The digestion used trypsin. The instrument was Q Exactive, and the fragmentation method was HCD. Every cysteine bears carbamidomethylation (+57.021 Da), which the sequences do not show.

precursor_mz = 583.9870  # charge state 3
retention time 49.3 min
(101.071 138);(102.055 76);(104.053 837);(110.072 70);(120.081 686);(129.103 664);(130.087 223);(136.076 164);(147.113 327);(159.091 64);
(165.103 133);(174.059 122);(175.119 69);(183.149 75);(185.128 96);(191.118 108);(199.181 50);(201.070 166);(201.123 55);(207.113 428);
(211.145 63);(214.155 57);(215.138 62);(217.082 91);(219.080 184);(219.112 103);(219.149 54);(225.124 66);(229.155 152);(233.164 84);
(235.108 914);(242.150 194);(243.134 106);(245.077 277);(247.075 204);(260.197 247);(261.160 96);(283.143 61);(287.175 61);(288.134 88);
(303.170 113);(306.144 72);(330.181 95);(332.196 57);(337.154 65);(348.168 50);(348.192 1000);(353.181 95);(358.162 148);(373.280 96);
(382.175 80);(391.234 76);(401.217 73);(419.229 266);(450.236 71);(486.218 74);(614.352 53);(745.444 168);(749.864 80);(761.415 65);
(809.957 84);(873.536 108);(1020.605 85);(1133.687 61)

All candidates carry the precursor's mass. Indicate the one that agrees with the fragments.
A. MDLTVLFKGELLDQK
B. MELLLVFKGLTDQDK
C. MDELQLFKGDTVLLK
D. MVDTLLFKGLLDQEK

C

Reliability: very strong
Peak labels:
- y1 +K, 147.11
- y2 +L, 260.20
- y3 +L, 373.28
- y7, 745.44
- y8 +K, 873.54
- y9 +F, 1020.61
- y10 +L, 1133.69
- y14++, 809.96
- b2 +MD, 247.08
- y1-H2O, 129.10
- y1-NH3, 130.09
- a2, 219.08
- internal DEL, 358.16
- internal DELQ, 486.22
- imm. Q, 101.07
- imm. E, 102.06
- imm. M, 104.05
- imm. F, 120.08